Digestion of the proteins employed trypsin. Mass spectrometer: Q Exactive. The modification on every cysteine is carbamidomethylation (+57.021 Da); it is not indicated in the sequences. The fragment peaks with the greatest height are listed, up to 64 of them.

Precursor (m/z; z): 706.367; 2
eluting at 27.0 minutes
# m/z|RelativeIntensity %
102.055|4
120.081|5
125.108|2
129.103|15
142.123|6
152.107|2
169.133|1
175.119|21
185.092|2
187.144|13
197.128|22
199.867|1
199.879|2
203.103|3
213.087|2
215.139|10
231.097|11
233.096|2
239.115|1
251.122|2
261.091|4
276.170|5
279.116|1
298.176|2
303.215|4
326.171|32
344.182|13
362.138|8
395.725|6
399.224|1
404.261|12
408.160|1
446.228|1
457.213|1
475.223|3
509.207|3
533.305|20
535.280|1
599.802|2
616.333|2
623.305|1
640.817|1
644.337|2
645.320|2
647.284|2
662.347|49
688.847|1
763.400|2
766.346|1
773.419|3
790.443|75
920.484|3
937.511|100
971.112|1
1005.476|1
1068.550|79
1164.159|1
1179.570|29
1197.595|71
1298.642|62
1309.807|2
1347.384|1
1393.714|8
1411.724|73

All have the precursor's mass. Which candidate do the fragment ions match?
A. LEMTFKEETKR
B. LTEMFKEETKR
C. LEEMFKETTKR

Answer: B, LTEMFKEETKR. Per candidate, the matched b and y ions number 10 for A, 14 for B and 4 for C.

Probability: 0.99
What each peak is:
175.119 y1
303.215 y2
404.261 y3
533.305 y4
662.347 y5
790.443 y6
395.725 y6²⁺
937.511 y7
1068.550 y8
1197.595 y9
1298.642 y10
215.139 b2
344.182 b3
475.223 b4
644.337 y5-H2O
645.320 y5-NH3
773.419 y6-NH3
920.484 y7-NH3
640.817 y10-H2O²⁺
197.128 b2-H2O
326.171 b3-H2O
457.213 b4-H2O
187.144 a2
1411.724 parent
203.103 int(TE-CO)
213.087 int(TE-H2O)
231.097 int(TE)
233.096 int(EM-CO)
251.122 int(MF-CO)
261.091 int(EM)
276.170 int(FK)
279.116 int(MF)
362.138 int(TEM)
408.160 int(EMF)
509.207 int(TEMF)
102.055 E immonium
120.081 F immonium